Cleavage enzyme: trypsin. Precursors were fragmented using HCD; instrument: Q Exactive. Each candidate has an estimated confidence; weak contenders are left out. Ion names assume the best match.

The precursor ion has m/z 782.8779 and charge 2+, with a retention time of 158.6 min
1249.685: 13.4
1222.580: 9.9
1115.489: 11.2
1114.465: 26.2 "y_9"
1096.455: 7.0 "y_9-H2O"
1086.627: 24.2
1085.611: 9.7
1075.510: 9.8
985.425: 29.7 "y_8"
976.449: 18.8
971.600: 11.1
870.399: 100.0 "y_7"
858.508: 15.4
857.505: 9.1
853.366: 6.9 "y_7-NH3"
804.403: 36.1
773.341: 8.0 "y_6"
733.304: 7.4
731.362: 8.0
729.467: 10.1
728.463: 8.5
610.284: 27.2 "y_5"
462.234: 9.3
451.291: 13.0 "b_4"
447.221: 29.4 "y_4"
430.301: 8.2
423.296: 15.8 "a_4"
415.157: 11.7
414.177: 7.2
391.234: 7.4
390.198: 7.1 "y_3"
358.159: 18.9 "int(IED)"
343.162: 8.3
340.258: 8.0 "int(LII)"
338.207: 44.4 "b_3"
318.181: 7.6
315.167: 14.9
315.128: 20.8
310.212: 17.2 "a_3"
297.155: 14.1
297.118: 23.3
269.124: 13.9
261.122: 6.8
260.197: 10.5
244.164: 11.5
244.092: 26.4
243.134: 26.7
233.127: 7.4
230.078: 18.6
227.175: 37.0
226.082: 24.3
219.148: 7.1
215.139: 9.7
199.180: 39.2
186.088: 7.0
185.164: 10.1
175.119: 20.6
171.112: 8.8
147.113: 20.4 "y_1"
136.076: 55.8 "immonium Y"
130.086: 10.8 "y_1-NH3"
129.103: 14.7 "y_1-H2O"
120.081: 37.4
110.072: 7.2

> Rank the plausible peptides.
[Gln->pyro-Glu]-QLIIEDPYYGNEK [confident]
Further peaks fit a co-eluting peptide: ENAYDLEANLAVLK, charge 2, m/z 781.91; its peaks: 244.092 [b_2] | 260.197 [y_2] | 315.128 [b_3] | 430.301 [y_4] | 728.463 [y_7] | 857.505 [y_8]